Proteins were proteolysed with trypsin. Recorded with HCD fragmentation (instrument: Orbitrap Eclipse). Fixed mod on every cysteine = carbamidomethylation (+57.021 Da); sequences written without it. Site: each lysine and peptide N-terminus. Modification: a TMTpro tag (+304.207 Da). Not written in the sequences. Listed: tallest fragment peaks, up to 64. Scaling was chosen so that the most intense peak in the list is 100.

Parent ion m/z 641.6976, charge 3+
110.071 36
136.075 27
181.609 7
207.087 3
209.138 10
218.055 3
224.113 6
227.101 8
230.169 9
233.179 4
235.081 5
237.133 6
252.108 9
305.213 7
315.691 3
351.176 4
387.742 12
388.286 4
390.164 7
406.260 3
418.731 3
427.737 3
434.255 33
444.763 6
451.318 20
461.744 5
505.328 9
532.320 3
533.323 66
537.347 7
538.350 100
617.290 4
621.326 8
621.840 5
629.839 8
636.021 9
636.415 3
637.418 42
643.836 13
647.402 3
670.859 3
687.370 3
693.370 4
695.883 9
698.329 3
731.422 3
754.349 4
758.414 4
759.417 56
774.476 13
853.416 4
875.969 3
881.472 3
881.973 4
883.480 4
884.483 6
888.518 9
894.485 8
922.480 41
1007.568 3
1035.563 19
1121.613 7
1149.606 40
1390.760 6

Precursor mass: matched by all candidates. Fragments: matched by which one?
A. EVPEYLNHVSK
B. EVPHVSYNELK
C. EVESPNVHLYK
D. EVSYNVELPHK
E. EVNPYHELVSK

Select A (EVPEYLNHVSK).

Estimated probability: 99%
Peak labels:
538.350: y2
533.323: b2
759.417: b4
637.418: y3
922.480: b5
1149.606: b7
110.071: imm H
434.255: b1
136.075: imm Y
451.318: y1
1035.563: b6
643.836: b8++
774.476: y4
387.742: y4++
209.138: int. HV-CO
252.108: int. NH
695.883: y9++
505.328: a2
636.021: precursor-NH3+++
888.518: y5
894.485: a5
227.101: int. PE
305.213: whole tag
390.164: int. PEY
1121.613: a7
224.113: int. NH-CO
237.133: int. HV
1390.760: y9
444.763: y5++
754.349: int. PEYLNH
617.290: int. PEYLN
351.176: int. NHV
693.370: b9++
731.422: a4
687.370: y9-NH3++
406.260: a1
1007.568: a6